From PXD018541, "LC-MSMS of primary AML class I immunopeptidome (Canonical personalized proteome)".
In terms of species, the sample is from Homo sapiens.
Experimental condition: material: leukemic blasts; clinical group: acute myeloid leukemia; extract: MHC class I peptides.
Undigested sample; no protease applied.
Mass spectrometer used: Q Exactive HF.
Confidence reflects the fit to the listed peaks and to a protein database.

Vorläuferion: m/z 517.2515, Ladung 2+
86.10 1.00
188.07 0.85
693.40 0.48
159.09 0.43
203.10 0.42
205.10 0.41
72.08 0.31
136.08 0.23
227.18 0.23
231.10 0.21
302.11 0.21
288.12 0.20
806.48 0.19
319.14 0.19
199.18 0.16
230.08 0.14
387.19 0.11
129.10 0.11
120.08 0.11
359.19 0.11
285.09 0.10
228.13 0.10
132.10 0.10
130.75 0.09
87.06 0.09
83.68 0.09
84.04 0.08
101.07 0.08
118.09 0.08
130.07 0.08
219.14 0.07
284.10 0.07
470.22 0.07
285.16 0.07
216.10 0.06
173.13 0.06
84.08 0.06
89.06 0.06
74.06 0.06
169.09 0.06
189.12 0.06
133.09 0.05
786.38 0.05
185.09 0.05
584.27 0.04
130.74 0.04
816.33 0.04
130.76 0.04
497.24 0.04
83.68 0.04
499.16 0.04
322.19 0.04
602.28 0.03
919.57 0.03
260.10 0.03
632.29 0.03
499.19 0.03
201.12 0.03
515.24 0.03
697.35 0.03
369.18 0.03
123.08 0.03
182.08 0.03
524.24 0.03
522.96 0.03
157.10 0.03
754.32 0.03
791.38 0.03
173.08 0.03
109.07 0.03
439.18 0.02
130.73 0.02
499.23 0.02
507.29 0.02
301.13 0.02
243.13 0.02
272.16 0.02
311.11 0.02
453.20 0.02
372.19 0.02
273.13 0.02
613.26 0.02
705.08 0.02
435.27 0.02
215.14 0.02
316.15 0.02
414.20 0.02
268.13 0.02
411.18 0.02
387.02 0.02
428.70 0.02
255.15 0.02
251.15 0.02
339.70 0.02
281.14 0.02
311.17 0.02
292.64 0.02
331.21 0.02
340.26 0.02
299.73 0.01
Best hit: TEGVQSLNW (0.99)
Modifications: none
Molecular formula: C45H68N12O16
Calculated mass: 1032.4876 Da
Precursor mass error: +0.8 ppm
Cleavages seen: 7 of 8
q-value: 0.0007
From protein: FACT complex subunit SPT16 (SUPT16H, Q9Y5B9)
Organism: Homo sapiens
Order not shown by the fragments: T1-E2
What each peak is: 72.08: immonium V; 74.06: a1; 84.04: immonium E-H2O; 86.10: immonium L/I; 87.06: immonium N; 101.07: immonium Q; 129.10: int GV-CO; 157.10: int GV; 159.09: immonium W; 173.13: int SL-CO; 201.12: int SL; 203.10: a2; 205.10: y1; 216.10: int QS; 228.13: int VQ; 231.10: b2; 285.16: int GVQ; 288.12: b3; 301.13: y2-H2O; 302.11: y2-NH3; 319.14: y2; 359.19: a4; 369.18: b4-H2O; 372.19: int GVQS; 387.19: b4; 414.20: int EGVQ; 497.24: b5-H2O; 515.24: b5; 584.27: b6-H2O; 602.28: b6; 697.35: b7-H2O; 786.38: y7-NH3